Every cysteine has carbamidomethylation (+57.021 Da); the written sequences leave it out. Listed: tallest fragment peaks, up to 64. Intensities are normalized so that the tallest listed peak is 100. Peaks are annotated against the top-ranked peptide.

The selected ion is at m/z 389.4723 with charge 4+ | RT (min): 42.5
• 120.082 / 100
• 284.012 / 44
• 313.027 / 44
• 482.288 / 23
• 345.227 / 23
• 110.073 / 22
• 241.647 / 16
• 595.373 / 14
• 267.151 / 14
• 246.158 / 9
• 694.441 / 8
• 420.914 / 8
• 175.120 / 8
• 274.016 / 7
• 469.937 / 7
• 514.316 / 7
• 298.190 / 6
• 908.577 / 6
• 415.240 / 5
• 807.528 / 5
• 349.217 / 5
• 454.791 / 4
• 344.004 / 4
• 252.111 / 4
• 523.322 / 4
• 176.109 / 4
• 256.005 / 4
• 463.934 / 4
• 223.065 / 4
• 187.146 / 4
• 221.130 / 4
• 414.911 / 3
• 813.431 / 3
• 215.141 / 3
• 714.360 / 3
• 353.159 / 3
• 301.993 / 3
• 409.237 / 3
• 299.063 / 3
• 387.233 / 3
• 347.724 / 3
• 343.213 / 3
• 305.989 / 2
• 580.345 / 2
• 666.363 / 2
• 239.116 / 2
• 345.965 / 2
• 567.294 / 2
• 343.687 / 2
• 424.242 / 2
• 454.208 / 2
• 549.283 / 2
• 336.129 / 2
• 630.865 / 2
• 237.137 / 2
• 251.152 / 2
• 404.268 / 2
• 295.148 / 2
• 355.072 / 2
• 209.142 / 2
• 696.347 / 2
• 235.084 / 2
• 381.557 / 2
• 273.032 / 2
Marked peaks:
175.120: y1 +R
246.158: y2 +A
345.227: y3 +V
482.288: y4 +H
241.647: y4²⁺
595.373: y5 +L
298.190: y5²⁺
694.441: y6 +V
347.724: y6²⁺
807.528: y7 +L
404.268: y7²⁺
908.577: y8 +T
454.791: y8²⁺
523.322: y9²⁺ +H
349.217: y9³⁺
580.345: y10²⁺ +N
387.233: y10³⁺
630.865: y11²⁺ +T
420.914: y11³⁺
469.937: y12³⁺ +F
295.148: b2 +FF
514.316: y9-H2O²⁺
267.151: a2
187.146: TL-CO internal
209.142: HV-CO internal
215.141: TL internal
237.137: HV internal
239.116: HT internal
251.152: LH internal
252.111: NH internal
353.159: TNH internal
454.208: TNHT internal
110.073: imm. H
120.082: imm. F
Ranking:
1) FFTNHTLVLHVAR, 0.99
Mods: none | Chemical formula: C73H111N21O17 | Theoretical neutral mass: 1553.8467 Da | Precursor mass error: +8.6 ppm | Explained intensity: 66% | Protein: Protein-arginine deiminase type-4 (PADI4, Q9UM07) | Protein positions: 193-205 | Protein's organism: Homo sapiens | Order not fixed by the main ion series: none

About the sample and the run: The sample analysed here came from Homo sapiens. Note that fragmentation was by HCD.